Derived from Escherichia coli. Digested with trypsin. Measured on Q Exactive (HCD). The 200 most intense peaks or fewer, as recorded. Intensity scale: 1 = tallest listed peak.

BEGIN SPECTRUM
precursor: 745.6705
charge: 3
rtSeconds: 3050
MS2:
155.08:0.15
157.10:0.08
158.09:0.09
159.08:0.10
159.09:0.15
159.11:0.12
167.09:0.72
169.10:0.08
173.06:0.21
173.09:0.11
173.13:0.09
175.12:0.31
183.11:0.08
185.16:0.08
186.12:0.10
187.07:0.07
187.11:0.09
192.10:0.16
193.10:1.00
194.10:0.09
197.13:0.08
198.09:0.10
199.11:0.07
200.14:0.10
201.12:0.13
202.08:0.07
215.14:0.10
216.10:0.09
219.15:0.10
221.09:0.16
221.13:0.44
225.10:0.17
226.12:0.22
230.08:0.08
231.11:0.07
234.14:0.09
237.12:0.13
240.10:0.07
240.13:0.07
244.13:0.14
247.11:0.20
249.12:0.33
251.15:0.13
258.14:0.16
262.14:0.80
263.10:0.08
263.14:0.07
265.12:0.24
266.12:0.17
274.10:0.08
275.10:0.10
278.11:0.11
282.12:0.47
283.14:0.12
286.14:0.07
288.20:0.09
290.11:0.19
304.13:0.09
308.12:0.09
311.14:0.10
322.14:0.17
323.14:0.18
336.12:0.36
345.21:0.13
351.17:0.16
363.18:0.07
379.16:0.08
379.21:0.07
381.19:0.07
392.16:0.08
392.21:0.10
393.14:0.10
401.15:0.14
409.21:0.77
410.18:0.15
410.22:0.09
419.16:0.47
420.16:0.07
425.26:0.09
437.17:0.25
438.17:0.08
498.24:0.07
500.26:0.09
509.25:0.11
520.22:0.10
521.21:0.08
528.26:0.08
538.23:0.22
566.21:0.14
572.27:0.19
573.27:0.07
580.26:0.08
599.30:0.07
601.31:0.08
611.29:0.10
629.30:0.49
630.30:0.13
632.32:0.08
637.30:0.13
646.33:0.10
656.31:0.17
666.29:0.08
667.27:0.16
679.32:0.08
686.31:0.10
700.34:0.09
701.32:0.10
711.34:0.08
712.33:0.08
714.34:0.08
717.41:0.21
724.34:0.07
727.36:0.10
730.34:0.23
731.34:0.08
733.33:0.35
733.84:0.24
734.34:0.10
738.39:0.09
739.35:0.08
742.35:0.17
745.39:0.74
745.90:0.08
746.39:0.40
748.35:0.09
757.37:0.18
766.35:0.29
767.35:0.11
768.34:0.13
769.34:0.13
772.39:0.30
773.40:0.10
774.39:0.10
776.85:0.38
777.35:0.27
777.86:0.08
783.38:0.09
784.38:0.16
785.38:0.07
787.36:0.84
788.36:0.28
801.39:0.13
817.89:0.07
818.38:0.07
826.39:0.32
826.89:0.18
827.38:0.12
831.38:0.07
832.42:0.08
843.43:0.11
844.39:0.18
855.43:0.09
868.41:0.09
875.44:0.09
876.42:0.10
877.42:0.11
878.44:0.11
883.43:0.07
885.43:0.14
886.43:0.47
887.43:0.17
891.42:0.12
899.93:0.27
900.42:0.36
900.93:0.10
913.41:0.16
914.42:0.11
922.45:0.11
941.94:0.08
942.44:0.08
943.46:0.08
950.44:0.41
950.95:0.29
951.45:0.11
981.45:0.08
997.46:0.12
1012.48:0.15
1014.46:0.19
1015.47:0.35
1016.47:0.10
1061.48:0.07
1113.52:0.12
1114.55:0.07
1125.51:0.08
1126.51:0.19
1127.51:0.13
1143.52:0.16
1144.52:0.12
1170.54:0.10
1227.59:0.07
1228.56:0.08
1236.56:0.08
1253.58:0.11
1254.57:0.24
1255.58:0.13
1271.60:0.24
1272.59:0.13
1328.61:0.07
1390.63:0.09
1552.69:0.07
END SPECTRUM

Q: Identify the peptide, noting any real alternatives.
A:
- DGYTFVSH(+57.02)QQEVGTGYFDK, probability 0.90

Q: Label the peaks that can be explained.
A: 157.10 [internal VG], 159.08 [internal GT], 159.11 [internal VS-28], 169.10 [internal VS-18], 173.06 [b(2)], 187.11 [internal VS], 193.10 [internal GY-28], 194.10 [internal GY-28 13C], 198.09 [internal GTG-18], 216.10 [internal GTG], 221.09 [internal GY], 221.13 [internal TF-28], 231.11 [internal TF-18], 237.12 [internal YT-28], 240.13 [internal VGT-18], 244.13 [y(2)-18], 247.11 [internal YT-18], 249.12 [internal TF], 258.14 [internal VGT], 262.14 [y(2)], 263.10 [internal FD], 263.14 [y(2) 13C], 265.12 [internal YT], 282.12 [internal SH(+57.02)], 283.14 [internal YF-28], 286.14 [internal EVG], 304.13 [internal GYT-18], 308.12 [a(3)], 311.14 [internal YF], 322.14 [internal GYT], 336.12 [b(3)], 363.18 [internal VSH(+57.02)-18], 379.16 [internal GTGY], 381.19 [internal VSH(+57.02)], 392.16 [internal SH(+57.02)Q-18], 409.21 [y(3)], 410.18 [internal SH(+57.02)Q], 419.16 [b(4)-18], 420.16 [b(4)-18 13C], 437.17 [b(4)], 438.17 [b(4) 13C], 509.25 [internal VSH(+57.02)Q], 528.26 [internal FVSH(+57.02)], 538.23 [b(9)-17^2], 572.27 [y(4)], 573.27 [y(4) 13C], 629.30 [y(5)], 630.30 [y(5) 13C], 666.29 [b(11)-18^2], 712.33 [y(6)-18], 724.34 [y(12)-18^2], 730.34 [y(6)], 731.34 [y(6) 13C], 733.33 [y(12)^2], 733.84 [y(12)^2 13C], 734.34 [y(12)^2 13C2], 768.34 [y(13)-17^2], 776.85 [y(13)^2], 777.35 [y(13)^2 13C], 777.86 [y(13)^2 13C2], 787.36 [y(7)], 788.36 [y(7) 13C], 817.89 [y(14)-17^2], 818.38 [y(14)-17^2 13C], 826.39 [y(14)^2], 826.89 [y(14)^2 13C], 868.41 [y(8)-18], 886.43 [y(8)], 887.43 [y(8) 13C], 891.42 [y(15)-17^2], 899.93 [y(15)^2], 900.42 [y(15)^2 13C], 900.93 [y(15)^2 13C2], 941.94 [y(16)-17^2], 942.44 [y(16)-17^2 13C], 950.44 [y(16)^2], 950.95 [y(16)^2 13C], 951.45 [y(16)^2 13C2], 997.46 [y(9)-18], 1015.47 [y(9)], 1016.47 [y(9) 13C], 1126.51 [y(10)-17], 1127.51 [y(10)-17 13C], 1143.52 [y(10)], 1144.52 [y(10) 13C], 1253.58 [y(11)-18], 1254.57 [y(11)-17], 1255.58 [y(11)-17 13C], 1271.60 [y(11)], 1272.59 [y(11) 13C], 1552.69 [y(13)]

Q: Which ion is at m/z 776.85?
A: m/z 776.85 is assigned as y(13)^2, that is, the last 13 residues (SHQQEVGTGYFDK), charge 2+.

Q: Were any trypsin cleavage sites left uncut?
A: None were missed.